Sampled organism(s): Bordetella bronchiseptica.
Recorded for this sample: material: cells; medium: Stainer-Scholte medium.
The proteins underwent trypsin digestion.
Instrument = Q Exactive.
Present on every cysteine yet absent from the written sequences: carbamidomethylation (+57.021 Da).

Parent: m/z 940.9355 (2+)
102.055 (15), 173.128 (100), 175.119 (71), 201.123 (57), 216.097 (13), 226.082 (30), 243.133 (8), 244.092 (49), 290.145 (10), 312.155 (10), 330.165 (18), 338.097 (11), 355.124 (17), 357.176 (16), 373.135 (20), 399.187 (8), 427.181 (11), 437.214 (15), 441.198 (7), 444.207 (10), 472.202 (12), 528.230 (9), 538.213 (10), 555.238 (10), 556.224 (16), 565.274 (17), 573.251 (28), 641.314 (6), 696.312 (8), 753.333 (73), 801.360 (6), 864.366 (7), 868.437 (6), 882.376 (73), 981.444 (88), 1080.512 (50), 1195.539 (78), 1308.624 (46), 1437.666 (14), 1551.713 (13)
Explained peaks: 102.055 is Imm-E | 173.128 is a(2) | 175.119 is y(1) | 201.123 is b(2) | 216.097 is internal EN-CO | 226.082 is internal EN-H2O | 243.133 is internal LE | 244.092 is internal EN | 290.145 is y(2) | 312.155 is b(3)-H2O | 330.165 is b(3) | 355.124 is internal ENE-H2O | 357.176 is internal LEN | 373.135 is internal ENE | 427.181 is b(4)-NH3 | 437.214 is y(3) | 444.207 is b(4) | 472.202 is internal NELD | 555.238 is b(5)-H2O | 556.224 is b(5)-NH3 | 565.274 is y(4) | 573.251 is b(5) | 696.312 is y(5) | 753.333 is y(6) | 801.360 is b(7) | 864.366 is y(7)-H2O | 882.376 is y(7) | 981.444 is y(8) | 1080.512 is y(9) | 1195.539 is y(10) | 1308.624 is y(11) | 1437.666 is y(12) | 1551.713 is y(13)
Leading candidate: SLENELDVVEGMQFDR
Posterior probability: 0.99
Mods: none
Chemical formula: C79H125N21O30S
Monoisotopic mass: 1879.8622 Da
Error: -3.1 ppm
Explained intensity: 95%
Backbone bonds with an ion: 14 of 15
Precursor neutral mass: 1879.856 Da
Order taken from the database: S1-L2